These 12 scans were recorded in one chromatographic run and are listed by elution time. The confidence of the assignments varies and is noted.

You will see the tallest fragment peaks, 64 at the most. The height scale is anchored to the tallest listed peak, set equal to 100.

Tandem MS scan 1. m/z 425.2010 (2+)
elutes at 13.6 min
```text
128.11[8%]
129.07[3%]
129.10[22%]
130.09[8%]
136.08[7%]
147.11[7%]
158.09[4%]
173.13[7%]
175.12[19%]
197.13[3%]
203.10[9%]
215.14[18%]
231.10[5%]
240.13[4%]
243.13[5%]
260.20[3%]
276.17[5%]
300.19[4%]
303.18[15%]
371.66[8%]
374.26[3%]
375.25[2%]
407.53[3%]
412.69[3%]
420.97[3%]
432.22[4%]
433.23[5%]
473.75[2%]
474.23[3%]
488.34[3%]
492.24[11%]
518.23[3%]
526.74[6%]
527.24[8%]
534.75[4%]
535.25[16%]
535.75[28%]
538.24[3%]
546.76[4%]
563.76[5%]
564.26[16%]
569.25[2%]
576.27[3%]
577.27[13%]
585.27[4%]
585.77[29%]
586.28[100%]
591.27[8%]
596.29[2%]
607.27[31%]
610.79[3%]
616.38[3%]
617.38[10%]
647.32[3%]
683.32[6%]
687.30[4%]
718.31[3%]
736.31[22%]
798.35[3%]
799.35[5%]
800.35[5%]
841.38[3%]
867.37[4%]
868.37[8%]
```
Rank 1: LEDSETR, 80% / another sequence or form, 20%
Neutral mass: 848.387 Da
Fragment assignments: 158.09 y1-NH3 | 175.12 y1 | 215.14 a2 | 243.13 b2 | 276.17 y2 | 474.23 y4-H2O | 492.24 y4 | 607.27 y5 | 718.31 y6-H2O | 736.31 y6

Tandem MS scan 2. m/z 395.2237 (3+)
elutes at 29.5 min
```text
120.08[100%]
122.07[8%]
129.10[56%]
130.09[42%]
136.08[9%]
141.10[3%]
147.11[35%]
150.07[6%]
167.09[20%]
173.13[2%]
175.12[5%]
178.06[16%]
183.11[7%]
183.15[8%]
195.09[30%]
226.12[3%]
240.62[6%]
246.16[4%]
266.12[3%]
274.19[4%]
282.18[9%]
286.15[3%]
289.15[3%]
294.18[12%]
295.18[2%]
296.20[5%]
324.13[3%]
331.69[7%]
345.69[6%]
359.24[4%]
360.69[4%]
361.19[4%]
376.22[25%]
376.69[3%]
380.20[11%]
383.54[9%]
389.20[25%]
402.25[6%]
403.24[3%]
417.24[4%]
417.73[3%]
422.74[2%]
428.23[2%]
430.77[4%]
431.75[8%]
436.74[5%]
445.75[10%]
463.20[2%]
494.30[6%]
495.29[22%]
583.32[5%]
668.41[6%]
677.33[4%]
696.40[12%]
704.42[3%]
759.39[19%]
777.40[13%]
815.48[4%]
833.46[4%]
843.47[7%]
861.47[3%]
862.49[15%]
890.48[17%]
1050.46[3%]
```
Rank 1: unidentified
Neutral mass: 1182.649 Da

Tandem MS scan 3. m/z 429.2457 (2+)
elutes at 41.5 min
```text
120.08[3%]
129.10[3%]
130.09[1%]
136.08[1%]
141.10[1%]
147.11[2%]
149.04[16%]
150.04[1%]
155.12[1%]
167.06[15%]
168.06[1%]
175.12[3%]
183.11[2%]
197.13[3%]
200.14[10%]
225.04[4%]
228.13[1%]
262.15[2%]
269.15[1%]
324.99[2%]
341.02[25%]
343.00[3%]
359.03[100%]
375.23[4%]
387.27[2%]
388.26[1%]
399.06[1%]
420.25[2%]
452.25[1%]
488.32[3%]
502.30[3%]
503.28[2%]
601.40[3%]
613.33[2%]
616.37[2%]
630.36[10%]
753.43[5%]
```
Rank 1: NIQDLVR, 65% / another sequence or form, 35%
Neutral mass: 856.477 Da
Fragment assignments: 175.12 y1 | 200.14 a2 | 228.13 b2 | 387.27 y3 | 502.30 y4 | 613.33 y5-NH3 | 630.36 y5

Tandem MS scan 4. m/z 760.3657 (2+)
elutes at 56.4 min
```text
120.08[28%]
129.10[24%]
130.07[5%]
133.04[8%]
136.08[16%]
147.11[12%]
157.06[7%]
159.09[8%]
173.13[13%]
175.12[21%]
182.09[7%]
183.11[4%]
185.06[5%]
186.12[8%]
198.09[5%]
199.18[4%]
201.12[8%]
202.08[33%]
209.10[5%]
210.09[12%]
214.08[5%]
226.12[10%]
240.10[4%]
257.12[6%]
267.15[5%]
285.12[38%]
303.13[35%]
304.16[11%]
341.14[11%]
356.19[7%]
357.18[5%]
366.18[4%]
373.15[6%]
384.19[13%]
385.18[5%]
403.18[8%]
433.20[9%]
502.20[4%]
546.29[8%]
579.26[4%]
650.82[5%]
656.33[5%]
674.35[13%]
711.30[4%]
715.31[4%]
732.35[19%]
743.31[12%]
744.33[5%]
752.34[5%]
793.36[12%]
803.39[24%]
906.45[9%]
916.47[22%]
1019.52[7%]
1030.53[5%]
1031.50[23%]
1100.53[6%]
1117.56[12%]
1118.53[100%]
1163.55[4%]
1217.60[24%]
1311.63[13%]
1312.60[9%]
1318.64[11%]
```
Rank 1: unknown
Neutral mass: 1518.717 Da

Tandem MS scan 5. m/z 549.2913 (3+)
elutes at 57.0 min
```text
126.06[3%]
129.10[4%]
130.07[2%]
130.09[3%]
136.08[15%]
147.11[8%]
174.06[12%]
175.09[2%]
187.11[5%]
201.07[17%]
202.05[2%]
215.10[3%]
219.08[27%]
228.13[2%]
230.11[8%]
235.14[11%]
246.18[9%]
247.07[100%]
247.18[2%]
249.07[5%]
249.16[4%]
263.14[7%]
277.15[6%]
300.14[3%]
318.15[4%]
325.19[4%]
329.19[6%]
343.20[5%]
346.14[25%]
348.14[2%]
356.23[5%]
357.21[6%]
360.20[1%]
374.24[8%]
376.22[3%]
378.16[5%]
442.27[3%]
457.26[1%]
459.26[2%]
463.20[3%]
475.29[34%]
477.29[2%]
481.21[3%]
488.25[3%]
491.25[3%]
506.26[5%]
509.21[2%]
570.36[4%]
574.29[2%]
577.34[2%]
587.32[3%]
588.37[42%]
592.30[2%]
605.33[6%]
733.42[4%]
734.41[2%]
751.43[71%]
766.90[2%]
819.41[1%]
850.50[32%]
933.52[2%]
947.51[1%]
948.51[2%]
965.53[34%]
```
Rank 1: no confident match
Neutral mass: 1644.852 Da

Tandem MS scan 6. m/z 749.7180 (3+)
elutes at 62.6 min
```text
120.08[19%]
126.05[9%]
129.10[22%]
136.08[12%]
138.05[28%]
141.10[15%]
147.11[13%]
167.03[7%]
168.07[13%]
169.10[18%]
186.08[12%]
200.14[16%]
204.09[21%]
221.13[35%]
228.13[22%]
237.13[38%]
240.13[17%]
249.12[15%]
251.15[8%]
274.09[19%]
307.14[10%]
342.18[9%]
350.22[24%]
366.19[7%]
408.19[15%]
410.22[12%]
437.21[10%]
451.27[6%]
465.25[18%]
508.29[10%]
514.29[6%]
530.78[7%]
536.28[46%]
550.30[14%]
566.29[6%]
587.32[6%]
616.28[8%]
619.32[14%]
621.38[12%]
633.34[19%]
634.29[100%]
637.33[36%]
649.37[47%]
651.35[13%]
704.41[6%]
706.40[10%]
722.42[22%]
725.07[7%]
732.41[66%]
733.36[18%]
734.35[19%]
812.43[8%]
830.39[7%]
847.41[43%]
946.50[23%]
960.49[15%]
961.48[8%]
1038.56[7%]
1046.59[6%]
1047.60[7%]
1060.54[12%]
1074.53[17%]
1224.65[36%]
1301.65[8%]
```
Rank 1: none found
Neutral mass: 2246.132 Da

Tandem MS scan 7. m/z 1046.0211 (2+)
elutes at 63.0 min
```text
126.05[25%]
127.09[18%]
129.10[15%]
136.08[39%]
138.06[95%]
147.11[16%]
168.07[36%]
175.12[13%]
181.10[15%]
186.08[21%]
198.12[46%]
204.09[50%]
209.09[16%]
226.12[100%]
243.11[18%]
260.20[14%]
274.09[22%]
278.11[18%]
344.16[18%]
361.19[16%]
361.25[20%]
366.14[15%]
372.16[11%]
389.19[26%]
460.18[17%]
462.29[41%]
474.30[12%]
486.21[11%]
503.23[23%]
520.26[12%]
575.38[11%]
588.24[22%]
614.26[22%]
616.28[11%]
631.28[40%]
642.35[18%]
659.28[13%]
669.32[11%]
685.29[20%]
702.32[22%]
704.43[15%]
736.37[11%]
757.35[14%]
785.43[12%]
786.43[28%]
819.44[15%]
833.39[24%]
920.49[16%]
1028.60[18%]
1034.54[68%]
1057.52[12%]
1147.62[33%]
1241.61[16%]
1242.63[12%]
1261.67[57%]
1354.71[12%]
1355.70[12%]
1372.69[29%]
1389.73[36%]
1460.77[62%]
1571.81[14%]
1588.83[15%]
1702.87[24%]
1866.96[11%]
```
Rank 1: none found
Neutral mass: 2090.028 Da

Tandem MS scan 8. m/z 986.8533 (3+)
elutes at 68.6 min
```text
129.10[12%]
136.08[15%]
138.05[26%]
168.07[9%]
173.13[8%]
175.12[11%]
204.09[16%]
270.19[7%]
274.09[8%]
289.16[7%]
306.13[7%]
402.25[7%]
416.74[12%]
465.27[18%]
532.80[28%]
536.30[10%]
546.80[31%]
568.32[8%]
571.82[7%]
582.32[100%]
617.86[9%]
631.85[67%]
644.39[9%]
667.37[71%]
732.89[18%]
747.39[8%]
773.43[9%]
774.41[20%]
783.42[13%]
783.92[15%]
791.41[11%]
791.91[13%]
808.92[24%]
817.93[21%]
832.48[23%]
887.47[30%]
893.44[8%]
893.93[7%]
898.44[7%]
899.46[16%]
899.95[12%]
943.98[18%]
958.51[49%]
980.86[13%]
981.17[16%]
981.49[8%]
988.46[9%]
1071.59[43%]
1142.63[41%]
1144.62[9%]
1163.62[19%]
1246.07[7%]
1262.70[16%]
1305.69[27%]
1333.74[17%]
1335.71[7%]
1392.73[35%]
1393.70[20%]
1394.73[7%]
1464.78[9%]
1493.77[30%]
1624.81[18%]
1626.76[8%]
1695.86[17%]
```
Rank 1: unassigned
Neutral mass: 2957.538 Da

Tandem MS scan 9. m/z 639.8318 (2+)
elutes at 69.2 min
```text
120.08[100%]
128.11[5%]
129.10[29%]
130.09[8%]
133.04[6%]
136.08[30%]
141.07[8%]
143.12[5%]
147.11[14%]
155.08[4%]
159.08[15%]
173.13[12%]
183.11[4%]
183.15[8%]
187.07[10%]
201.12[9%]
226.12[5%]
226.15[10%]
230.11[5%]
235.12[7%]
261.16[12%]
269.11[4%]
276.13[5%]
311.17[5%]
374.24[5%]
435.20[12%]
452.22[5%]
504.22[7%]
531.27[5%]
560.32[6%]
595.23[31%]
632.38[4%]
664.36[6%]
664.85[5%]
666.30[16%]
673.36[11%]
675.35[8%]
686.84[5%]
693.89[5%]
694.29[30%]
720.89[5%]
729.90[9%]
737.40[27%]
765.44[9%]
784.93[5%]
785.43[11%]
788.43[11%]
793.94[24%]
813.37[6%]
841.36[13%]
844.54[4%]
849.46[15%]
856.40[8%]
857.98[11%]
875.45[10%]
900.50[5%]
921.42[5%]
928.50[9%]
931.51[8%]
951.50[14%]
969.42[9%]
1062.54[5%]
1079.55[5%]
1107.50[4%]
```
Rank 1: unknown
Neutral mass: 1277.649 Da
A peptide near this m/z would explain some peaks: VTQYLDWINK/2 at m/z 640.34, with 147.11 y1 | 201.12 b2 | 261.16 y2 | 374.24 y3 | 560.32 y4 | 675.35 y5 | 788.43 y6 | 951.50 y7 | 1079.55 y8

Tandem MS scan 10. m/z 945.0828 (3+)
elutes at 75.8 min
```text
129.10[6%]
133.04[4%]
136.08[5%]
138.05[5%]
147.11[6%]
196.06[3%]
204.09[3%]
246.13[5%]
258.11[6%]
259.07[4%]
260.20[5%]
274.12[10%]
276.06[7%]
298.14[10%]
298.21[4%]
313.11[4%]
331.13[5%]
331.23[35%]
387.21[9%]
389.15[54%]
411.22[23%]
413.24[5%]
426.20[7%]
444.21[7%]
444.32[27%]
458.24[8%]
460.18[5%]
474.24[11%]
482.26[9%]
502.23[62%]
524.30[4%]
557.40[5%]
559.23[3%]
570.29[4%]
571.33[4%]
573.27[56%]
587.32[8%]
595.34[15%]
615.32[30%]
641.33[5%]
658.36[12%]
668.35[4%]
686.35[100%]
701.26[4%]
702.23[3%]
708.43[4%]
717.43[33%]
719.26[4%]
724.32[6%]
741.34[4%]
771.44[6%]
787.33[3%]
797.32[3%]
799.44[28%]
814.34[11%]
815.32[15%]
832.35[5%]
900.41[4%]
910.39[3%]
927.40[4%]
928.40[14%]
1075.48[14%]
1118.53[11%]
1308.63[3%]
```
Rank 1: no reliable match
Neutral mass: 2832.227 Da

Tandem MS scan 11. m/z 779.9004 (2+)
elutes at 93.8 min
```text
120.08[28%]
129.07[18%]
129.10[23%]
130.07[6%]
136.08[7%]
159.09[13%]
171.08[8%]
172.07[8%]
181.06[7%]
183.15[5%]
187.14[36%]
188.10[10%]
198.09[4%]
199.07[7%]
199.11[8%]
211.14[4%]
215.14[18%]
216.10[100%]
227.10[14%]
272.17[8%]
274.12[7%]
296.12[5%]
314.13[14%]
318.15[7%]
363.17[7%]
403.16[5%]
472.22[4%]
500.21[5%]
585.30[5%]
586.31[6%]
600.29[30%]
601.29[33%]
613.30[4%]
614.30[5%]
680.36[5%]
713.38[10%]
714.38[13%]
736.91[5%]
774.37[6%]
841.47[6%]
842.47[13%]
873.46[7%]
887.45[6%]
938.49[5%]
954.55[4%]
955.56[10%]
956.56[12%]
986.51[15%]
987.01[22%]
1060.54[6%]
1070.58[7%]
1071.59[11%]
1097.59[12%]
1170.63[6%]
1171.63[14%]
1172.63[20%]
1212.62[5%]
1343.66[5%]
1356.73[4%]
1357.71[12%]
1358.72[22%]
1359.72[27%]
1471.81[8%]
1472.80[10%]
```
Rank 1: unknown
Neutral mass: 1557.786 Da
A peptide near this m/z would explain some peaks: TLMDPIITEYYAK/2 at m/z 779.40, with 215.14 b2 | 774.37 y6 | 887.45 y7 | 1097.59 y9 | 1212.62 y10 | 1343.66 y11

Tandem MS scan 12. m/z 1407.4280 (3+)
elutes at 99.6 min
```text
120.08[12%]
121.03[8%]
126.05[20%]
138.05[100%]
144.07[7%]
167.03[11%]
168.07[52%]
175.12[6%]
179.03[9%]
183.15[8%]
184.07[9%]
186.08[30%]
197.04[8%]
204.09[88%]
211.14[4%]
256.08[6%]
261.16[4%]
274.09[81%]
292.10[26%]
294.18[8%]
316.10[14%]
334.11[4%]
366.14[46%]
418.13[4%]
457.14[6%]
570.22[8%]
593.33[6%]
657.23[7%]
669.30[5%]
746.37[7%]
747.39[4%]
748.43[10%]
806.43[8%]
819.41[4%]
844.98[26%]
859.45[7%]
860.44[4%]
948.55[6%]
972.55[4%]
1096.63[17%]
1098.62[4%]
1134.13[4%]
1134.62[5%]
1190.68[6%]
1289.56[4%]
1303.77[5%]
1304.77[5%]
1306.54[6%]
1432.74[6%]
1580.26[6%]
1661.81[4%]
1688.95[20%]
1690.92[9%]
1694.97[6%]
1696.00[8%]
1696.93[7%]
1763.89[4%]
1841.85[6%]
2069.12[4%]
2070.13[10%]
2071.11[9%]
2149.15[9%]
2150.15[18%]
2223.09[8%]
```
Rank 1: LFEDQLLIQQLYLSENQLETLPPGLLDPFVLQHTVR, 60% / another sequence or form, 40%
Neutral mass: 4219.262 Da
Fragment assignments: 120.08 imm(F) | 175.12 y1 | 261.16 b2 | 746.37 b6 | 844.98 y15(2+) | 859.45 b7 | 1096.63 y9 | 1688.95 y15

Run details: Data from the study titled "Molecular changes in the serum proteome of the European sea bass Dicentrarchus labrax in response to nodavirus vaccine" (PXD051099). The sample was taken from Dicentrarchus labrax. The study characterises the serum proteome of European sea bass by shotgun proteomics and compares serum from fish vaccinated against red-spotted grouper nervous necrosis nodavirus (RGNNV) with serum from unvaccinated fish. Sample conditions: material: blood serum. Cleavage enzyme: trypsin. Measurements were performed with Orbitrap Exploris 480 as the instrument.